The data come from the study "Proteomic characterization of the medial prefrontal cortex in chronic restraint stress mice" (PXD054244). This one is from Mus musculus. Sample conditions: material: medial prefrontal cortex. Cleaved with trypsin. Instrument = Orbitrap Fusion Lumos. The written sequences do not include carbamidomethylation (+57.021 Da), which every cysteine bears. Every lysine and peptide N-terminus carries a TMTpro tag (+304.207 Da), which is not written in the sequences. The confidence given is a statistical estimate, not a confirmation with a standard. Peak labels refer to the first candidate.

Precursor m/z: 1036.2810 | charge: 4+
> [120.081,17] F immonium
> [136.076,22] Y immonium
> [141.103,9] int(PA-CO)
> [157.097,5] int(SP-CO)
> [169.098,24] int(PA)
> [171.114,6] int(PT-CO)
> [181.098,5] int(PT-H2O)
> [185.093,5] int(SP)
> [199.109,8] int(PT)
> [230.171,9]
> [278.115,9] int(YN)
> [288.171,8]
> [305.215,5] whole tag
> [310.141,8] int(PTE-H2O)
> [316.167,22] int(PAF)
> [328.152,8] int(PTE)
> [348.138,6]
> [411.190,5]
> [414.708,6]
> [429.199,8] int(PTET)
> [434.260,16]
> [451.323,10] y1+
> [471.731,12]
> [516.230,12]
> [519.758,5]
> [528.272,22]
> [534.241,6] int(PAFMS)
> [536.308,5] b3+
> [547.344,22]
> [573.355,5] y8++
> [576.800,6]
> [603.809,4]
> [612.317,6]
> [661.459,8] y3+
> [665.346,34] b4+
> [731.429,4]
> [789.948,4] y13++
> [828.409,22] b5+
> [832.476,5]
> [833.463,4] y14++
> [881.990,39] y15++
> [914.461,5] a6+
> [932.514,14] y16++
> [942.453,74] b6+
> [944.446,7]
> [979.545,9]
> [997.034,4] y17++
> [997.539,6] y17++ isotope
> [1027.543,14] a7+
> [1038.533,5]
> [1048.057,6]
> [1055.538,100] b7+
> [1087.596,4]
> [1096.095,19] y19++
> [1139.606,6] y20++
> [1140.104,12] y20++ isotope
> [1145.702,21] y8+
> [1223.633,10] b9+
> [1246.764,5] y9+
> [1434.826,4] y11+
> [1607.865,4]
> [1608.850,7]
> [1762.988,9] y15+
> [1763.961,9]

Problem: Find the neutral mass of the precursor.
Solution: 4141.095 Da [(m/z − 1.00728) × 4].

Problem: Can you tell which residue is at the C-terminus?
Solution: Lysine [K].

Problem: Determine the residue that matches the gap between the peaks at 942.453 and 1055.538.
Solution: The match is leucine or isoleucine (L/I): gap 113.085, residue mass 113.084.

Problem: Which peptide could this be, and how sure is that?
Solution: SGSEYNLPAFMSLYSPTETPSGSSTTPSSGRPLK [0.99]

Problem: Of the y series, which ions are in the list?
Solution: y1, y3, y8, y9, y11, y13, y14, y15, y16, y17, y19 and y20.